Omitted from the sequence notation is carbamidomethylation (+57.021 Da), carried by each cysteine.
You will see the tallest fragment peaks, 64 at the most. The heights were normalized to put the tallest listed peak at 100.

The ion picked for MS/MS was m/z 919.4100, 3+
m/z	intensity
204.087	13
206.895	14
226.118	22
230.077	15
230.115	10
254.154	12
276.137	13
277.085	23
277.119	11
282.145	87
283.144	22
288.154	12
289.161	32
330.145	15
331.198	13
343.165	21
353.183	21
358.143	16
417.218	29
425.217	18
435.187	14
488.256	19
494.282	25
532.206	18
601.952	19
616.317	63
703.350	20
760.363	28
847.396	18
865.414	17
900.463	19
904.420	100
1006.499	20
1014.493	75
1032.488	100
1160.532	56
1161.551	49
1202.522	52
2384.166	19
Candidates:
1. (carb)-AAPAPGAGAASGGAGCSGGGAGAGAGSGSGAAGAGGR, probability 90%
Modified residues: carbamylation on the N-terminus
Theoretical neutral mass: 2755.2077 Da
Bonds covered: 12 of 36
Protein: F-box/SPRY domain-containing protein 1 (FBXO45, P0C2W1)
Species: Homo sapiens
Order not fixed by the main ion series: A1-P3, A4-S11, G12-A21, G22-A23, G24-A25, G30-A31, G33-A34, G35-R37
Ion assignments: {"y_3": 289.161, "y_5": 417.218, "y_6": 488.256, "y_8": 616.317, "y_9": 703.350, "y_10": 760.363, "y_11": 847.396, "y_12": 904.420, "y_14": 1032.488, "y_16": 1160.532, "b_3": 283.144, "b_11": 865.414, "internal-APG": 226.118}

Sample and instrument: The sample was taken from Homo sapiens. The sample: material: eutopic endometrial stromal cells; clinical group: control (no endometriosis); method: SILAC spike-in standard, Q Exactive LC-MS/MS. Proteins were digested with trypsin. Note that fragmentation was by HCD.